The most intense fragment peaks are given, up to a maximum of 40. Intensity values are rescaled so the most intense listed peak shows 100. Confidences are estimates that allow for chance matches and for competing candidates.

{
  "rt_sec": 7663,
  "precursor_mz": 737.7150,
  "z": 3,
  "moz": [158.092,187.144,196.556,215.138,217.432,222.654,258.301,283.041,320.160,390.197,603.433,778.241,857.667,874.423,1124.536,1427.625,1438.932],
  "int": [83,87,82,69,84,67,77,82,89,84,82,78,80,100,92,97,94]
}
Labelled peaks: 320.160 is b3, 390.197 is y3, 874.423 is y8
What it could be:
* GVYFTLVTLQSQGDQALNEK 0.60
Precursor neutral mass: 2210.123 Da

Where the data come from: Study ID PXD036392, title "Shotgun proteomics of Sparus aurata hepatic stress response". The sample comes from Sparus aurata. Conditions of this sample: material: liver; trial: overcrowding; time: 54 days. The proteins had been digested by trypsin. What were the spectra measured on? Q Exactive.